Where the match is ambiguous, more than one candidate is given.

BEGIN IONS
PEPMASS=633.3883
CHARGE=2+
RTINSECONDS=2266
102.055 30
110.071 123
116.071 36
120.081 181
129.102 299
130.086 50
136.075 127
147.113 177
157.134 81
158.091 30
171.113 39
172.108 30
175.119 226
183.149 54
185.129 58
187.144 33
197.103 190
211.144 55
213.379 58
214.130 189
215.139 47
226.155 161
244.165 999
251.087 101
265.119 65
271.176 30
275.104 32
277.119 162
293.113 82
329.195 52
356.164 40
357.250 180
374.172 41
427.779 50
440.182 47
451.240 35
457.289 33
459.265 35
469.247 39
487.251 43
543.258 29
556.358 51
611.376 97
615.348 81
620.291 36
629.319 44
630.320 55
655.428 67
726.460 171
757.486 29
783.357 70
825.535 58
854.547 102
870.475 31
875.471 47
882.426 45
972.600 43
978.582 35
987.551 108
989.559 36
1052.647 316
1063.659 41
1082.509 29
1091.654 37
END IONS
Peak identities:
175.119,y1
757.486,y7
854.547,y8
427.779,y8++
1052.647,y10
214.130,b2
978.582,b10
1091.654,b11
158.091,y1-NH3
271.176,y2-NH3
197.103,b2-NH3
1063.659,a11
ID: GRPTPLAATLLR
Confidence: 90%
PTMs: none
Formula: C56H100N18O15
Mass error: +0.4 ppm
Bonds covered: 5 of 11
Precursor neutral mass: 1264.762 Da
Order not fixed by the main ion series: G1-R2, P3-T4, L6-L10

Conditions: The sample was obtained from Maribacter sp. MAR_2009_72. Sample details: strain: MAR_2009_72 (DSM 29384); material: cells; medium: HaHa_100V with 0.3 g/L casamino acids; treatment: galactose; dose: 2 g/L; time: harvest at OD600 0.25. The sample was digested using trypsin. For these measurements the instrument was Q Exactive HF and fragmentation was done by HCD.